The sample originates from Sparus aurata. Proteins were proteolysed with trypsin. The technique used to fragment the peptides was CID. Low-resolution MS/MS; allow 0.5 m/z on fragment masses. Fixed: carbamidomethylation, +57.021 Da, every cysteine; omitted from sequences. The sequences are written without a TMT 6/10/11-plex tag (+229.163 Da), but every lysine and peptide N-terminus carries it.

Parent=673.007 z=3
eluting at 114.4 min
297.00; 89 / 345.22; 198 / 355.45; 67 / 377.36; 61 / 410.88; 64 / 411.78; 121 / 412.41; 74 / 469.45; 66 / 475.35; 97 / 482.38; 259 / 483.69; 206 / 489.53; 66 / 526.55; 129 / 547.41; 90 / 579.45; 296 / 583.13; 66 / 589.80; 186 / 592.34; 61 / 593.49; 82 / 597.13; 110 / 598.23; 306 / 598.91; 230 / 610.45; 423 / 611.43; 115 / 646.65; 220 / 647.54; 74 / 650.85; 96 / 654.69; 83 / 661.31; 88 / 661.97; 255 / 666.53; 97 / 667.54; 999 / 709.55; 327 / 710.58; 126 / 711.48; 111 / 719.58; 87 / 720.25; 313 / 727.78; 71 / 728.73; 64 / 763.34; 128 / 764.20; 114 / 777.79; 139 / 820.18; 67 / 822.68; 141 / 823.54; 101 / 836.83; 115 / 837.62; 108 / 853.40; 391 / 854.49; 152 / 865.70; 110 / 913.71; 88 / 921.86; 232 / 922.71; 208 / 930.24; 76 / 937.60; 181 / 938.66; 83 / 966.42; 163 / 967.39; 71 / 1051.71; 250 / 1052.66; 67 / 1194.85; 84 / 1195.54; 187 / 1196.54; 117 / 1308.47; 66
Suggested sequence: FSDCNLNDLVQHGLR (99%)
PTMs: only the fixed ones | Calculated mass: 2016.0050 Da | Protein: Proteasome subunit alpha type (PSMA1, A0A671YN64) | Residues: 183-197 | Organism: Sparus aurata | Order taken from the database: C4-N5, L14-R15
Explained peaks: {"y3": 345.22, "y6²⁺": 355.45, "b1": 377.36, "y7²⁺": 411.78, "y8²⁺": 469.45, "y4": 482.38, "y9²⁺": 526.55, "b3": 579.45, "y10²⁺": 583.13, "y5-H2O": 592.34, "y5-NH3": 593.49, "b8²⁺": 598.23, "y5": 610.45, "y5+i": 611.43, "y6": 709.55, "y6+i": 710.58, "y12²⁺": 720.25, "y13²⁺": 777.79, "y7": 822.68, "b5": 853.40, "b5+i": 854.49, "b13²⁺": 865.70, "y8": 937.60, "y8+i": 938.66, "b6": 966.42, "b6+i": 967.39, "y9": 1051.71, "y9+i": 1052.66, "b8": 1195.54, "b8+i": 1196.54, "b9": 1308.47}